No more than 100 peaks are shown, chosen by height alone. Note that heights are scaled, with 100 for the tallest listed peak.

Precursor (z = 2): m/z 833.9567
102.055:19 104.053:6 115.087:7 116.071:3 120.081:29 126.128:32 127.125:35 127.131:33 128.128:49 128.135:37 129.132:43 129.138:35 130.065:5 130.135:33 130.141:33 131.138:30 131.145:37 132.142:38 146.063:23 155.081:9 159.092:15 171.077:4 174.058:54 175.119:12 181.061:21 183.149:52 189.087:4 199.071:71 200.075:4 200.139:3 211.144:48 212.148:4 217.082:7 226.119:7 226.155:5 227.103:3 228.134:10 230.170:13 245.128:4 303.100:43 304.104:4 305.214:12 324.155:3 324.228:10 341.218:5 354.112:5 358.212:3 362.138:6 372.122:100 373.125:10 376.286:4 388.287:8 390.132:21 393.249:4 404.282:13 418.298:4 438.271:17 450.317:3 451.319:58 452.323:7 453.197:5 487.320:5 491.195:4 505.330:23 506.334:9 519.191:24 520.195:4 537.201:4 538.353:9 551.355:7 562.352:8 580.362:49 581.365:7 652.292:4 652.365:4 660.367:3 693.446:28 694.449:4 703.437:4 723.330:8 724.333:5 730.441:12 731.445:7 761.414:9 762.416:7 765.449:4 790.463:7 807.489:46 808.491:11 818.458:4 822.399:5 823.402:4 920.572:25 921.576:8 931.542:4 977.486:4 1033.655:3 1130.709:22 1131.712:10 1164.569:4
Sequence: [+42.0106]-MESFPIINLEK[+304.2071]
Certainty: very strong
Modified residues: acetylation on the N-terminus and a TMTpro tag on K11 | Chemical formula: C70[13C]7H124N14[15N]2O22S | Monoisotopic mass: 1665.8972 Da | Intensity explained: 82% | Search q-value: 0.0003 | Taxon: Arabidopsis thaliana
Assigned peaks: [(451.319, "y1 +K[+304.2071]"), (580.362, "y2 +E"), (693.446, "y3 +L"), (807.489, "y4 +N"), (920.572, "y5 +I"), (1033.655, "y6 +I"), (1130.709, "y7 +P"), (174.058, "b1 +[+42.0106]-M"), (303.100, "b2 +E"), (390.132, "b3 +S"), (537.201, "b4 +F"), (562.352, "y2-H2O"), (790.463, "y4-NH3"), (372.122, "b3-H2O"), (519.191, "b4-H2O"), (146.063, "a1"), (362.138, "a3"), (183.149, "internal PI-CO"), (189.087, "internal ES-CO"), (199.071, "internal ES-H2O"), (200.139, "internal IN-CO"), (211.144, "internal PI"), (217.082, "internal ES"), (228.134, "internal IN"), (245.128, "internal FP"), (324.228, "internal PII"), (341.218, "internal IIN"), (358.212, "internal FPI"), (438.271, "internal PIIN"), (551.355, "internal PIINL"), (102.055, "imm. E"), (104.053, "imm. M"), (120.081, "imm. F"), (305.214, "tag ion"), (126.128, "reporter ion"), (127.125, "reporter ion"), (127.131, "reporter ion"), (128.128, "reporter ion"), (128.135, "reporter ion"), (129.132, "reporter ion"), (129.138, "reporter ion"), (130.135, "reporter ion"), (130.141, "reporter ion"), (131.138, "reporter ion"), (131.145, "reporter ion"), (132.142, "reporter ion"), (200.075, "internal ES-H2O iso1"), (212.148, "internal PI iso1"), (304.104, "b2 iso1"), (373.125, "b3-H2O iso1"), (452.323, "y1 iso1"), (520.195, "b4-H2O iso1"), (581.365, "y2 iso1"), (694.449, "y3 iso1"), (808.491, "y4 iso1"), (921.576, "y5 iso1"), (1131.712, "y7 iso1")]

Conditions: The sample was prepared from Arabidopsis thaliana. Conditions of this sample: material: seedlings; medium: MS solid medium. The peptides come from proteins digested with trypsin. The instrument in this experiment was Q Exactive HF; ions were fragmented by HCD.